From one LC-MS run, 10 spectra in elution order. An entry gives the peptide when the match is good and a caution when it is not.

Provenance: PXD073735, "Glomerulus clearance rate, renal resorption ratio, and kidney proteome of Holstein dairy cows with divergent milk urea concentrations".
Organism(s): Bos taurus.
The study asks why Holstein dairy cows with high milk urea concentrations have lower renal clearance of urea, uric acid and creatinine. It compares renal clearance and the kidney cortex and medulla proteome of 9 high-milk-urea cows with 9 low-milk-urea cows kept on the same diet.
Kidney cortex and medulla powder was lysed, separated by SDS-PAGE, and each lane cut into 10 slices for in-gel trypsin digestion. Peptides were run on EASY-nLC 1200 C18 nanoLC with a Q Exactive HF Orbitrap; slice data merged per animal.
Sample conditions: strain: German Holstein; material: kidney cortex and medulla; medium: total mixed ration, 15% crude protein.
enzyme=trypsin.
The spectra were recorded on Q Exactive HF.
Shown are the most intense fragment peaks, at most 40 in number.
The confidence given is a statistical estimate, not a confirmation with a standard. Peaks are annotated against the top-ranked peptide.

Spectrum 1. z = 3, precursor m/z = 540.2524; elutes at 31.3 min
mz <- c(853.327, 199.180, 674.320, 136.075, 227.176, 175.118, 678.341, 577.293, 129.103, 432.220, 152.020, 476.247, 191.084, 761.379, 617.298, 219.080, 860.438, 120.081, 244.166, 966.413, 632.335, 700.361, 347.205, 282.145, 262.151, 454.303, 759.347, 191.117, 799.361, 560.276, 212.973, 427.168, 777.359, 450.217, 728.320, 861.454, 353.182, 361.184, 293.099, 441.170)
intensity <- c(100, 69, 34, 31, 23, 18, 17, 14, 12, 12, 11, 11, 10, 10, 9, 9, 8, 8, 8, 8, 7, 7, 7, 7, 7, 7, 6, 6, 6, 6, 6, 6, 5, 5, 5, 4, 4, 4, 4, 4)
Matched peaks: {"175.118": "y1", "347.205": "y3", "476.247": "y4", "577.293": "y5", "678.341": "y6", "450.217": "b3", "777.359": "b6", "759.347": "b6-H2O", "120.081": "imm(F)", "136.075": "imm(Y)"}
Match: KC(+71.04)FPETYTTEATR isolated at M+1
Certainty: 90%
Bonds covered: 7 of 12
Organism: Bos taurus

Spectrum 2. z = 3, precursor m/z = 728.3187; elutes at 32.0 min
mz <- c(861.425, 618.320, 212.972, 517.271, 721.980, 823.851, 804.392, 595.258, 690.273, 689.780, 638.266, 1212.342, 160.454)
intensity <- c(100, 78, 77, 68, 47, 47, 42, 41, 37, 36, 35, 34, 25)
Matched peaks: -
Match: no reliable match

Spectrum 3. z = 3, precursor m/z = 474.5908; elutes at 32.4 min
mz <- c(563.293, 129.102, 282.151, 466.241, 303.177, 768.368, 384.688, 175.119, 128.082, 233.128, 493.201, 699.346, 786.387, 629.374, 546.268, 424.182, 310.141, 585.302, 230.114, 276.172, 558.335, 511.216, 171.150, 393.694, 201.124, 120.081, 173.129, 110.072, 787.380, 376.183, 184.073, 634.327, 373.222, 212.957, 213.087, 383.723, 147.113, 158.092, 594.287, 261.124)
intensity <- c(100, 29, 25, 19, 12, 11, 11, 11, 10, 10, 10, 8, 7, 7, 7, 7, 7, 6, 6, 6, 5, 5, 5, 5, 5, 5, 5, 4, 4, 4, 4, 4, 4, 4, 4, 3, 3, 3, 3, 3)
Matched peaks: {"175.119": "y1", "303.177": "y2", "466.241": "y3", "563.293": "y4", "282.151": "y4 2+", "634.327": "y5", "201.124": "b2", "158.092": "y1-NH3", "546.268": "y4-NH3", "173.129": "a2", "233.128": "PY-CO internal", "261.124": "PY internal", "120.081": "imm(F)"}
Match: SLLPFLDAPYQR isolated at M+2
Certainty: 90%
Bonds covered: 6 of 11
Organism: Bos taurus

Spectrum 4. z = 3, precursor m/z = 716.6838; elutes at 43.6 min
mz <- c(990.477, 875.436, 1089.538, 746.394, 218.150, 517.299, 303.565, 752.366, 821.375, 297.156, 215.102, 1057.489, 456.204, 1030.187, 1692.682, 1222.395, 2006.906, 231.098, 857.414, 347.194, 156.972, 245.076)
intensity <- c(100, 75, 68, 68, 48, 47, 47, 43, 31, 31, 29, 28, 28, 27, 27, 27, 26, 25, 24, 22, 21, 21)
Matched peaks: {"218.150": "y2", "347.194": "y3", "517.299": "y5", "746.394": "y7", "875.436": "y8", "990.477": "y9", "1089.538": "y10", "1057.489": "b9", "456.204": "b4-H2O", "752.366": "b7-H2O", "231.098": "a2", "215.102": "VD internal", "245.076": "DE internal", "297.156": "PQA internal"}
Match: EESKPQAC(+71.04)LVDETQAVEAK isolated at M+2
Certainty: 90%
Bonds covered: 7 of 18
Organism: Bos taurus

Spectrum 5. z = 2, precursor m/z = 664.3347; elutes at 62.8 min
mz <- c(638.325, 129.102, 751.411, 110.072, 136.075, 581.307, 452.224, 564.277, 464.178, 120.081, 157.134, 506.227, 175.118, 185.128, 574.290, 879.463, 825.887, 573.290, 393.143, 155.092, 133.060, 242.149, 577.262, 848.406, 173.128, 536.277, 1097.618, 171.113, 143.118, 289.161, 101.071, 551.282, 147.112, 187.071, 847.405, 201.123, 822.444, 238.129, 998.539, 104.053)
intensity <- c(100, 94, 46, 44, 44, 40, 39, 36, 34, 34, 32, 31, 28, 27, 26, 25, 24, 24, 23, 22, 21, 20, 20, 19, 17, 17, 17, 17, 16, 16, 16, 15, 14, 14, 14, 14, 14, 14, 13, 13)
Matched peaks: {"175.118": "y1", "289.161": "y2", "452.224": "y3", "638.325": "y5", "751.411": "y6", "822.444": "y7", "879.463": "y8", "185.128": "b2", "506.227": "b5", "577.262": "b6", "157.134": "a2", "242.149": "GAI internal", "393.143": "AIC(+47.98)G internal", "136.075": "imm(Y)"}
Match: IAIC(+47.98)GAISVYNR
Certainty: 90%
Bonds covered: 8 of 11
Organism: Bos taurus

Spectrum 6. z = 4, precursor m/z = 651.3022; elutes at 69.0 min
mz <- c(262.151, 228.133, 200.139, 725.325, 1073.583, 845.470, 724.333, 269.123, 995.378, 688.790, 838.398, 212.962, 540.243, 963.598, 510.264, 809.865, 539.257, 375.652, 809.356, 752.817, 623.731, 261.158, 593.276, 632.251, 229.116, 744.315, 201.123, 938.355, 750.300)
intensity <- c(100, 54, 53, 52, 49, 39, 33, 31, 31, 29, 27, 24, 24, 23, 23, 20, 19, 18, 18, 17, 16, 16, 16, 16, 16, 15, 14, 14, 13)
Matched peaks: {"262.151": "y2", "540.243": "y4", "725.325": "y6", "838.398": "y7", "750.300": "b6", "375.652": "b6 2+", "995.378": "b8", "632.251": "b11 2+", "688.790": "b12 2+", "752.817": "b13 2+", "809.356": "b14 2+", "593.276": "y5-H2O", "623.731": "b11-NH3 2+", "744.315": "b13-NH3 2+", "200.139": "NL-CO internal", "228.133": "NL internal", "261.158": "LF internal", "269.123": "NPG internal", "510.264": "PGNLQ internal", "809.865": "b14 2+ iso1"}
Match: HHVM(+15.99)NDMNPGNLQLFINAYN(+0.98)SR
Certainty: 70%
Not ruled out: HHVM(+15.99)NDMNPGNLQLFIN(+0.98)AYNSR [10%]
Localization is not certain.

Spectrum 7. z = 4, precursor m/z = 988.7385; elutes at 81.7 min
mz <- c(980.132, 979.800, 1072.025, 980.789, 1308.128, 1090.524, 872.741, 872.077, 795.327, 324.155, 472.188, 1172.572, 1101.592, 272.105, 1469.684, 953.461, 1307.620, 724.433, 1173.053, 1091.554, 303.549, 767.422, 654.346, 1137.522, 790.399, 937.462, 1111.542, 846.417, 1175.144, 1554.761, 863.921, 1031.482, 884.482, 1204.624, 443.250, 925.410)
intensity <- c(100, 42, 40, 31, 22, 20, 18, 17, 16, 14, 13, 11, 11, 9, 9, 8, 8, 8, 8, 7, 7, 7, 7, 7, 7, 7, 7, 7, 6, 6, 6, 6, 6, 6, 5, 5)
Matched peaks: {"790.399": "y8", "953.461": "y9", "1090.524": "y10", "863.921": "y16 2+", "937.462": "y17 2+", "1072.025": "y20 2+", "1307.620": "y24 2+", "872.077": "y24 3+", "979.800": "y27 3+", "654.346": "b6-H2O", "767.422": "b7-H2O", "324.155": "EPP internal", "443.250": "VETL internal", "980.132": "y27 3+ iso1", "1308.128": "y24 2+ iso1"}
Match: TLQVETLVEPPEPC(+71.04)AEPATFGDTLHIHYSGSLVDGR isolated at M+2
Certainty: 60%

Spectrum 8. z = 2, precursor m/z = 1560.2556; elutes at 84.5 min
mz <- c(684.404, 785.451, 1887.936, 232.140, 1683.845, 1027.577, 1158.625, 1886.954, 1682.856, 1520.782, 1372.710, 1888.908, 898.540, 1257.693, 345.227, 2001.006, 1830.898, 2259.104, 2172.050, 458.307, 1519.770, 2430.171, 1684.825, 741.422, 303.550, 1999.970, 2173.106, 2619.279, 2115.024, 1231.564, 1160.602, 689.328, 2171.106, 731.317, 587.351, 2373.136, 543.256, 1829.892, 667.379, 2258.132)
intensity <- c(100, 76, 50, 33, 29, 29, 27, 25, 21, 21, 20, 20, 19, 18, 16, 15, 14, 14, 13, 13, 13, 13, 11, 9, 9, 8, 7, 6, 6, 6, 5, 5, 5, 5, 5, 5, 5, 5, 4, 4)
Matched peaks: {"232.140": "y2", "345.227": "y3", "458.307": "y4", "587.351": "y5", "684.404": "y6", "785.451": "y7", "898.540": "y8", "1027.577": "y9", "1158.625": "y10", "1257.693": "y11", "1372.710": "y12", "1519.770": "y13", "1682.856": "y14", "1829.892": "y15", "1886.954": "y16", "2115.024": "y18", "2172.050": "y19", "2259.104": "y20", "2373.136": "y21", "2430.171": "y22", "689.328": "b7", "667.379": "y6-NH3", "1520.782": "y13 iso1", "1830.898": "y15 iso1"}
Match: ALQSTGMGNSGN(+0.98)LGFYFDVMEITPEIIGR isolated at M+1
Certainty: 75%
Not ruled out: ALQSTGMGNSGNLGFYFDVMEITPEIIGR isolated at M+2 [10%]
The 1 Da shift has two readings: isotope or deamidation.
Organism: Bos taurus

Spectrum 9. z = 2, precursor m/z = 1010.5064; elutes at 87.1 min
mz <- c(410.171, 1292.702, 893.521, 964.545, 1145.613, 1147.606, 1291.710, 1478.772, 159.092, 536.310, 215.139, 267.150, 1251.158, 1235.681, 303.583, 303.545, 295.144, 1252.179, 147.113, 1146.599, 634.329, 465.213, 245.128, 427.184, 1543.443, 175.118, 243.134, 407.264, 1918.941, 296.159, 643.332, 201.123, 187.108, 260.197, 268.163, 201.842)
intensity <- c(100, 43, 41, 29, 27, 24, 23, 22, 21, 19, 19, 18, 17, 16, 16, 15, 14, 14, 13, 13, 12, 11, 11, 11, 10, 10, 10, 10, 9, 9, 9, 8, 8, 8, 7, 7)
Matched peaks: {"147.113": "y1", "260.197": "y2", "407.264": "y3", "536.310": "y4", "893.521": "y7", "964.545": "y8", "1235.681": "y11", "1292.702": "y12", "1478.772": "y13", "295.144": "b2", "410.171": "b3", "267.150": "a2", "215.139": "IE-CO internal", "243.134": "IE internal", "245.128": "PF internal", "634.329": "PFIEF internal", "159.092": "imm(W)"}
Match: FFDMWGGN(+0.98)VAPFIEFLK isolated at M+1
Certainty: 75%
Not ruled out: FFDMWGGNVAPFIEFLK isolated at M+2 [15%]
The 1 Da shift has two readings: isotope or deamidation.
Organism: Bos taurus

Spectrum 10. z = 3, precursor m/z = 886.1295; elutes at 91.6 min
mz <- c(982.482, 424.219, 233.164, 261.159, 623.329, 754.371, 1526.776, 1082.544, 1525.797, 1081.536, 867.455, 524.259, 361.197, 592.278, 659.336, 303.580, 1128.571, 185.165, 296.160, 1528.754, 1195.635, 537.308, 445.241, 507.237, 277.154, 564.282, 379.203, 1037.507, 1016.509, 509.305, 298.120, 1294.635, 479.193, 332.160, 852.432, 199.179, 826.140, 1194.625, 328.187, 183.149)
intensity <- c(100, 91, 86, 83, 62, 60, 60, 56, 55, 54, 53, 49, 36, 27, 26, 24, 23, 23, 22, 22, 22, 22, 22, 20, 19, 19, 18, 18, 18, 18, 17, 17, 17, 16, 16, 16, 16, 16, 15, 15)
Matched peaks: {"361.197": "y2", "524.259": "y3", "623.329": "y4", "754.371": "y5", "867.455": "y6", "982.482": "y7", "1081.536": "y8", "1194.625": "y9", "1525.797": "y12", "261.159": "b2", "424.219": "b3", "537.308": "b4", "852.432": "b7", "1128.571": "b9", "507.237": "y3-NH3", "1294.635": "b11-H2O", "233.164": "a2", "277.154": "IY internal", "328.187": "LVD internal", "332.160": "PSF internal", "445.241": "LPSF internal", "479.193": "PMSY internal", "592.278": "PMSYL internal", "659.336": "PSFLVD internal", "1082.544": "y8 iso1", "1195.635": "y9 iso1"}
Match: FIYLPMSYLPSFLVDLMVYWR isolated at M+3
Certainty: 99%
Bonds covered: 13 of 20
Organism: Bos taurus